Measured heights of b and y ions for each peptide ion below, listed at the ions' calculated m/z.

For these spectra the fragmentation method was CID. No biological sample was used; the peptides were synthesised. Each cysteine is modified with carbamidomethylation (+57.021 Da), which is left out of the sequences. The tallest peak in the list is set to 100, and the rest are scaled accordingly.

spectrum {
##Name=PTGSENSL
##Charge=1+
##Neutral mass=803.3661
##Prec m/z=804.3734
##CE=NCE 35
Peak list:
1. 256.1292 [8] "b3"
2. 333.1768 [6] "y3"
3. 343.1612 [15] "b4"
4. 462.2195 [4] "y4"
5. 472.2038 [81] "b5"
6. 549.2515 [7] "y5"
7. 586.2467 [100] "b6"
8. 606.2729 [28] "y6"
9. 673.2787 [71] "b7"
10. 707.3206 [30] "y7"
}

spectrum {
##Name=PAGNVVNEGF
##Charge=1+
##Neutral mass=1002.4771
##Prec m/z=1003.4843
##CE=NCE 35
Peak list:
1. 340.1616 [19] "b4"
2. 352.1503 [4] "y3"
3. 439.2299 [60] "b5"
4. 466.1932 [7] "y4"
5. 538.2984 [77] "b6"
6. 565.2617 [10] "y5"
7. 652.3413 [38] "b7"
8. 664.3301 [9] "y6"
9. 778.3730 [2] "y7"
10. 781.3839 [100] "b8"
11. 835.3945 [12] "y8"
12. 838.4053 [26] "b9"
13. 906.4316 [5] "y9"
}

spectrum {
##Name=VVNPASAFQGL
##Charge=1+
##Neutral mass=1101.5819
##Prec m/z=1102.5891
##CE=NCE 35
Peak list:
1. 464.2504 [5] "y4"
2. 481.2769 [3] "b5"
3. 535.2875 [2] "y5"
4. 568.3090 [9] "b6"
5. 622.3195 [30] "y6"
6. 639.3461 [37] "b7"
7. 693.3566 [2] "y7"
8. 786.4145 [54] "b8"
9. 790.4094 [98] "y8"
10. 904.4523 [44] "y9"
11. 914.4730 [100] "b9"
12. 971.4945 [42] "b10"
}

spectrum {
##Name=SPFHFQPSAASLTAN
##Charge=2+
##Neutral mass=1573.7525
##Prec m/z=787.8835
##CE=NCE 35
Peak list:
1. 305.1456 [11] "y3"
2. 418.2296 [5] "y4"
3. 469.2194 [4] "b4"
4. 505.2617 [11] "y5"
5. 535.7563 [5] "b10^2"
6. 576.2988 [9] "y6"
7. 579.2723 [11] "b11^2"
8. 616.2878 [9] "b5"
9. 622.3069 [7] "y12^2"
10. 635.8144 [16] "b12^2"
11. 647.3359 [18] "y7"
12. 686.3383 [98] "b13^2"
13. 695.8411 [9] "y13^2"
14. 721.8568 [100] "b14^2"
15. 734.3679 [4] "y8"
16. 744.3464 [91] "b6"
17. 831.4207 [68] "y9"
18. 841.3992 [4] "b7"
19. 928.4312 [9] "b8"
20. 959.4792 [5] "y10"
21. 999.4683 [28] "b9"
22. 1070.5054 [54] "b10"
23. 1106.5476 [2] "y11"
24. 1157.5375 [21] "b11"
25. 1243.6066 [4] "y12"
26. 1270.6215 [49] "b12"
27. 1371.6692 [12] "b13"
}

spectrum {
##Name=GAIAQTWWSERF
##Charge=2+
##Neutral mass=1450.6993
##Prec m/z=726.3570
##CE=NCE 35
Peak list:
1. 242.1499 [4] "b3"
2. 313.1870 [7] "b4"
3. 322.1874 [11] "y2"
4. 441.2456 [6] "b5"
5. 451.2299 [12] "y3"
6. 538.2620 [48] "y4"
7. 542.2933 [13] "b6"
8. 570.2671 [5] "y8^2"
9. 605.7856 [10] "y9^2"
10. 643.8174 [100] "b11^2"
11. 662.3276 [14] "y10^2"
12. 697.8462 [8] "y11^2"
13. 910.4206 [31] "y6"
14. 914.4519 [27] "b8"
15. 1001.4839 [8] "b9"
16. 1011.4683 [31] "y7"
17. 1130.5265 [8] "b10"
18. 1139.5269 [16] "y8"
19. 1210.5640 [13] "y9"
}

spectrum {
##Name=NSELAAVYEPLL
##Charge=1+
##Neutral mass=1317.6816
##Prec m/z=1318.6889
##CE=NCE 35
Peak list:
1. 471.2813 [5] "y4"
2. 515.2460 [6] "b5"
3. 586.2831 [18] "b6"
4. 685.3515 [35] "b7"
5. 733.4131 [18] "y6"
6. 804.4502 [11] "y7"
7. 848.4149 [29] "b8"
8. 875.4873 [8] "y8"
9. 977.4575 [100] "b9"
10. 988.5714 [2] "y9"
11. 1074.5103 [3] "b10"
12. 1117.6140 [65] "y10"
13. 1187.5942 [17] "b11"
14. 1204.6460 [5] "y11"
}

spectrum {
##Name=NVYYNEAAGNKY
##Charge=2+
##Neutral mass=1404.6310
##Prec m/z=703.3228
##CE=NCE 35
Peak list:
1. 214.1186 [10] "b2"
2. 310.1761 [15] "y2"
3. 312.1610 [1] "y6^2"
4. 377.1819 [24] "b3"
5. 424.2191 [6] "y3"
6. 433.7038 [2] "y8^2"
7. 481.2405 [20] "y4"
8. 515.2354 [10] "y9^2"
9. 540.2453 [15] "b4"
10. 552.2776 [25] "y5"
11. 596.7671 [25] "y10^2"
12. 612.7858 [100] "b11^2"
13. 623.3148 [12] "y6"
14. 646.3013 [8] "y11^2"
15. 654.2882 [12] "b5"
16. 752.3574 [11] "y7"
17. 783.3308 [14] "b6"
18. 854.3679 [16] "b7"
19. 866.4003 [26] "y8"
20. 925.4050 [20] "b8"
21. 982.4265 [24] "b9"
22. 1029.4636 [36] "y9"
23. 1096.4694 [43] "b10"
24. 1192.5270 [92] "y10"
25. 1224.5643 [5] "b11"
}